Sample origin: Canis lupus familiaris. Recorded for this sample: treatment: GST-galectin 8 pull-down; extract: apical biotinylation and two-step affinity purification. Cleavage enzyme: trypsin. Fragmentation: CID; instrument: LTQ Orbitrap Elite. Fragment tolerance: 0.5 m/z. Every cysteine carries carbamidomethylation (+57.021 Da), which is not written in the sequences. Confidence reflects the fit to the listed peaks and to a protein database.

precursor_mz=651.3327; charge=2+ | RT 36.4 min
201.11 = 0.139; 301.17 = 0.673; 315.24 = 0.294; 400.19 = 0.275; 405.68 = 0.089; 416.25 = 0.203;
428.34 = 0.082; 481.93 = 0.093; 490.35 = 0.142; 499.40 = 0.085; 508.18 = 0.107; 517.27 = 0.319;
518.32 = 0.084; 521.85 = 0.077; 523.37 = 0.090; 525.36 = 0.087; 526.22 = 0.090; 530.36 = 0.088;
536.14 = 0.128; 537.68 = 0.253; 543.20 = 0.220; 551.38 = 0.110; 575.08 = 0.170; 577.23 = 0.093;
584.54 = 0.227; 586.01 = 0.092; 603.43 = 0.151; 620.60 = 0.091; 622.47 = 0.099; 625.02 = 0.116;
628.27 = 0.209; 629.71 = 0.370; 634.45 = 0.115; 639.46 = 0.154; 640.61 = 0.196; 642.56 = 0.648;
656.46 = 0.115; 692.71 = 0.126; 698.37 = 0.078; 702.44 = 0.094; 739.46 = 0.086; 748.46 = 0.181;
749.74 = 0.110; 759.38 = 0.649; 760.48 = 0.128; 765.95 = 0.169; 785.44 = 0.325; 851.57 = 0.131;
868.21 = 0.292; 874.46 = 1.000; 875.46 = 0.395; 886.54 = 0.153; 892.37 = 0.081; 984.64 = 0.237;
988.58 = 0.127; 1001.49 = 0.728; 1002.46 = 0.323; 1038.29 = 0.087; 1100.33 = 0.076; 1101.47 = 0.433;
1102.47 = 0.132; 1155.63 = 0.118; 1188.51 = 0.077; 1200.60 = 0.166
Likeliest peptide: ISNLDLETDPGK [99%]
Calculated mass: 1300.6511 Da
Error: -0.2 ppm
Share of listed intensity explained: 61%
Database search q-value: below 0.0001
Neutral mass: 1300.651 Da
Residues whose order the peaks leave open: P10-G11
Annotation: 301.17 y3 | 416.25 y4 | 517.27 y5 | 759.38 y7 | 874.46 y8 | 1101.47 y10 | 551.38 y10++ | 1188.51 y11 | 201.11 b2 | 315.24 b3 | 428.34 b4 | 543.20 b5 | 656.46 b6 | 785.44 b7 | 886.54 b8 | 1001.49 b9 | 1155.63 b11 | 628.27 y6-H2O | 525.36 b5-H2O | 526.22 b5-NH3 | 400.19 a4 | 642.56 p-H2O++ | 518.32 y5 M+1 | 760.48 y7 M+1 | 875.46 y8 M+1 | 1002.46 b9 M+1 | 1102.47 y10 M+1